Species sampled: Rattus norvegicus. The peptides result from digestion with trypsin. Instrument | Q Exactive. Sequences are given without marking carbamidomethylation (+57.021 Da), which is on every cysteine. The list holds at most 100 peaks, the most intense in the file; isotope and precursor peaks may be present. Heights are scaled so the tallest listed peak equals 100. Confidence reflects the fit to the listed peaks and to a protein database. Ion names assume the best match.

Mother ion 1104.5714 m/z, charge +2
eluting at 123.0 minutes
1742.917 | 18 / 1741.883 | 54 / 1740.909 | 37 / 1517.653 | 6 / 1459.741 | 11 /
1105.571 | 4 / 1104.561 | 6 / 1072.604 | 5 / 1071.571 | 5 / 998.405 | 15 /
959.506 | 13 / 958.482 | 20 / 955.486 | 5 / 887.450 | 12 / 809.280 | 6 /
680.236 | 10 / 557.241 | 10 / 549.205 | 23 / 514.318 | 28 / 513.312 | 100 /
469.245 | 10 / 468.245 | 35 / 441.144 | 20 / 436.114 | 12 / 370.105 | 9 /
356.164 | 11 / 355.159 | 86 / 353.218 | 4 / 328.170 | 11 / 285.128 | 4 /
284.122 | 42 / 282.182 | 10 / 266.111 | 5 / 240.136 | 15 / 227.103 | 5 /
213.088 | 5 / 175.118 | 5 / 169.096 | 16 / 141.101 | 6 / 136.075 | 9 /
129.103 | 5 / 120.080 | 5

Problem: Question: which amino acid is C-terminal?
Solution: Arginine, symbol R.

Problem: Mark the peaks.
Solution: 175.12 = y1+, 513.31 = y4+, 887.45 = y8+, 958.48 = y9+, 1071.57 = y10+, 1459.74 = y13+, 1740.91 = y16+, 213.09 = b2+, 284.12 = b3+, 355.16 = b4+, 468.25 = b5+, 266.11 = b3-H2O+, 1104.56 = precursor++, 141.10 = internal PA-CO, 169.10 = internal PA, 282.18 = internal ALP, 353.22 = internal PAAL, 285.13 = b3+ iso1, 356.16 = b4+ iso1, 469.25 = b5+ iso1, 514.32 = y4+ iso1

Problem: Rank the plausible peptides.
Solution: DPAALPALCDLLASATDPQIR (99%)

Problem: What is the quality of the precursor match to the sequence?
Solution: m/z calculated: 1104.5701. Resulting error: +1.2 ppm.

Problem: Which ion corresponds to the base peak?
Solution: m/z 513.312 represents y4+, namely the last 4 residues (PQIR), charge 1+.

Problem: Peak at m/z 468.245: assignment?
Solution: m/z 468.245 is b5+: the first 5 residues (DPAAL), charge 1+.